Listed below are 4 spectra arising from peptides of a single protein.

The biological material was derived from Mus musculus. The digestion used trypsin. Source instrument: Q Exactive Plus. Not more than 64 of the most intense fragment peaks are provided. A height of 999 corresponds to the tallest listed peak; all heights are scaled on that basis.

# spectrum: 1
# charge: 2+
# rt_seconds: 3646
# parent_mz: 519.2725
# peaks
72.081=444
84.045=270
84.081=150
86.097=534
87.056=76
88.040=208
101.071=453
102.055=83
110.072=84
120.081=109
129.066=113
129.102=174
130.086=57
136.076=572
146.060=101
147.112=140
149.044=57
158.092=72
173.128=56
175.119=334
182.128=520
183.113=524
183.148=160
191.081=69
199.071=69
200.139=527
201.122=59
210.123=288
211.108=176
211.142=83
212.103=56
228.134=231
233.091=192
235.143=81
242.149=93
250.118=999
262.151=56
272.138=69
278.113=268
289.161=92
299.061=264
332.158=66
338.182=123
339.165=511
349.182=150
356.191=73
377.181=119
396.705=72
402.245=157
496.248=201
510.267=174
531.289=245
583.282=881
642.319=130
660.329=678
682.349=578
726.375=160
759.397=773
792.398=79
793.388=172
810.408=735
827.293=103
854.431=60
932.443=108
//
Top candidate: QVQVSFSSR [0.99]
What each peak is: [(72.081, "imm(V)"), (84.045, "imm(Q-NH3)"), (101.071, "a1"), (120.081, "imm(F)"), (158.092, "y1-NH3"), (175.119, "y1"), (200.139, "a2"), (210.123, "b2-H2O"), (211.108, "b2-NH3"), (228.134, "b2"), (262.151, "y2"), (332.158, "y3-NH3"), (338.182, "b3-H2O"), (339.165, "b3-NH3"), (349.182, "y3"), (356.191, "b3"), (396.705, "y7-H2O 2+"), (496.248, "y4"), (510.267, "precursor-H2O 2+"), (583.282, "y5"), (682.349, "y6"), (792.398, "y7-H2O"), (793.388, "y7-NH3"), (810.408, "y7")]

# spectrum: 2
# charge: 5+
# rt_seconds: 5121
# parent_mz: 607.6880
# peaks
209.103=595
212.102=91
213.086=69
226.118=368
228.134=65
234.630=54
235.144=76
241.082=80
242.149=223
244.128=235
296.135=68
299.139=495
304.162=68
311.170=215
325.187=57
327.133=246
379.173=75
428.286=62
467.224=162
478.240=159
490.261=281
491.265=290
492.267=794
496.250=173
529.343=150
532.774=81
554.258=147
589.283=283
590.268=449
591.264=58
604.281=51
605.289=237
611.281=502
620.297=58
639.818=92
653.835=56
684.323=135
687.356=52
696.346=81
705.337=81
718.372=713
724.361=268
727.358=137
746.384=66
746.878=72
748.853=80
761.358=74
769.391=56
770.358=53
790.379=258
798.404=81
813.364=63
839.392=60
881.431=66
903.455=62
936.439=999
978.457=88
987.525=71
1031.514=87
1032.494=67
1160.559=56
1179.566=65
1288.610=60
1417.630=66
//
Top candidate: AHSTVETERLDQEEMVDKPDIGSYER [0.99]
What each peak is: [(209.103, "b2"), (296.135, "b3"), (304.162, "y2"), (379.173, "b4-H2O"), (467.224, "y3"), (478.240, "b5-H2O"), (496.250, "b5"), (532.774, "y9 2+"), (554.258, "y4"), (604.281, "precursor-NH3 5+"), (611.281, "y5"), (620.297, "b11 2+"), (639.818, "y11 2+"), (684.323, "b12 2+"), (696.346, "y12-H2O 2+"), (705.337, "y12 2+"), (724.361, "y6"), (727.358, "y18 3+"), (748.853, "b13 2+"), (761.358, "y13-NH3 2+"), (770.358, "y19 3+"), (813.364, "b14 2+"), (839.392, "y7"), (936.439, "y8"), (1179.566, "y10")]

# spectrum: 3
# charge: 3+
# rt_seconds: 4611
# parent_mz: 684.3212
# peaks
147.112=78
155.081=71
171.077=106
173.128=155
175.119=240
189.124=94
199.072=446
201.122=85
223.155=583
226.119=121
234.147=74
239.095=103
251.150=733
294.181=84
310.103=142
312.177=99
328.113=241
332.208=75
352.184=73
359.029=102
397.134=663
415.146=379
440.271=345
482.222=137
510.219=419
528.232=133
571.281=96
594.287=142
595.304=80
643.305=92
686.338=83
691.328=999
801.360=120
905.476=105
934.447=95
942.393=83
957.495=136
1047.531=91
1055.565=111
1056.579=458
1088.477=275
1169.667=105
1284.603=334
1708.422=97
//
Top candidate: [Gln->pyro-Glu]-QSESIAAPPVASEDMDKHR [0.99]
What each peak is: [(171.077, "a2"), (173.128, "internal SI-CO"), (175.119, "y1"), (199.072, "b2"), (201.122, "internal SI"), (294.181, "internal PPV"), (310.103, "b3-H2O"), (312.177, "y2"), (328.113, "b3"), (397.134, "b4-H2O"), (415.146, "b4"), (440.271, "y3"), (510.219, "b5-H2O"), (528.232, "b5"), (686.338, "y5"), (691.328, "y12 2+"), (801.360, "y6"), (1088.477, "y9"), (1284.603, "y11")]

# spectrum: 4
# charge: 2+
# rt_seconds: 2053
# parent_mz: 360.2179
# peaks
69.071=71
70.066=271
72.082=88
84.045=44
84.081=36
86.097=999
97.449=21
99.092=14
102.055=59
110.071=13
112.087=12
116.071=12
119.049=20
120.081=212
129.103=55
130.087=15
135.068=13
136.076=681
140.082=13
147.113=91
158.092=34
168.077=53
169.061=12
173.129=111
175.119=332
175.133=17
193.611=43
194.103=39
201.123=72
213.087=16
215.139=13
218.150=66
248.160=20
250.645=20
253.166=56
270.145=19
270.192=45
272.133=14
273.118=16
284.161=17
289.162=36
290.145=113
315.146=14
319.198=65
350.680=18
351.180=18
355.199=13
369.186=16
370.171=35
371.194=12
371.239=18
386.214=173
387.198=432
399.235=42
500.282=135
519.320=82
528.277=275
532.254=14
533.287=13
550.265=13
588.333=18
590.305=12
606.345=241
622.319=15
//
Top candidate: ISSLTAK [0.98]
What each peak is: [(84.081, "imm(K-NH3)"), (86.097, "imm(L/I)"), (129.103, "y1-H2O"), (130.087, "y1-NH3"), (147.113, "y1"), (173.129, "a2"), (201.123, "b2"), (218.150, "y2"), (270.145, "b3-H2O"), (319.198, "y3"), (588.333, "y6-H2O"), (606.345, "y6")]

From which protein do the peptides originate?
DmX-like protein 2 (Dmxl2, Q8BPN8).